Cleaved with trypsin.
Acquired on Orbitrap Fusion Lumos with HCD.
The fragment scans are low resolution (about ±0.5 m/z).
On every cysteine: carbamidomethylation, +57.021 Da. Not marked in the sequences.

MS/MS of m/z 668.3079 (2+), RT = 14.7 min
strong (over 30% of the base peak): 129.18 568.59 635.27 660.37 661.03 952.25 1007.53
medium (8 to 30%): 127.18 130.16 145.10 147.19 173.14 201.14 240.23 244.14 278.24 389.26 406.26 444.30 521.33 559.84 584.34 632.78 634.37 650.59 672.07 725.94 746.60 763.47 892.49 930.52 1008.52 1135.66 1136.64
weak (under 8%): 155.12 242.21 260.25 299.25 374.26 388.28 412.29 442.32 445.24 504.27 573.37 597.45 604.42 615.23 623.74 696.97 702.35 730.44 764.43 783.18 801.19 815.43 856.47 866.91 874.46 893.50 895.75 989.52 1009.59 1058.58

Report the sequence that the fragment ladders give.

The precursor, m/z 668.3079 with charge state 2+, has neutral mass 1334.601 Da.

y series, reading in from the C-terminus, initial value water plus a proton (19.018):
y1 147.19: +128.17 = K/Q
y2 278.24: +131.05 = M
y3 406.26: +128.02 = K/Q
y4 521.33: +115.07 = D
y5 634.37: +113.04 = L/I
y6 763.47: +129.10 = E
y7 892.49: +129.02 = E
y8 1007.53: +115.04 = D
y9 1135.66: +128.13 = K/Q
Last y ion to whole peptide (MH+): 199.95 = a gap that may be A + E, or L/I + S, or T + V (this step gives no order)

We read the b series from the N-terminus, starting from a proton (1.007):
b2 201.14: +200.13 = a gap that may be A + E, or L/I + S, or T + V (this step gives no order)
b4 444.30: +243.16 = a gap that may be D + K/Q, or E + N, or G + W, or R + S (this step gives no order)
b5 573.37: +129.07 = E
b6 702.35: +128.98 = E
b7 815.43: +113.08 = L/I
b8 930.52: +115.09 = D
b9 1058.58: +128.06 = K/Q
Interval from the last b ion to the full peptide (MH+ less H2O): 259.02 = a gap that may be C(+57.02) + V, or K/Q + M (this step gives no order)

That gives [200.13 Da](K/Q)DEELD(K/Q)M(K/Q); these steps do not settle the rest. Mass does not tell L from I, so L stands for either.

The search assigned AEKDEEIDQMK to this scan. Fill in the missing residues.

200.13: AE, 200.080 by calculation
Total: 1334.602 Da calculated, 1334.601 Da from the precursor.

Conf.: secure
Ion assignments:
129.18  y1-H2O
147.19  y1
173.14  a2
201.14  b2
260.25  y2-H2O
278.24  y2
388.28  y3-H2O
389.26  y3-NH3
406.26  y3
444.30  b4
445.24  b4 M+1
521.33  y4
568.59  y9^2+
573.37  b5
632.78  y10^2+
634.37  y5
702.35  b6
763.47  y6
764.43  y6 M+1
815.43  b7
874.46  y7-H2O
892.49  y7
893.50  y7 M+1
930.52  b8
989.52  y8-H2O
1007.53  y8
1008.52  y8 M+1
1058.58  b9
1135.66  y9
1136.64  y9 M+1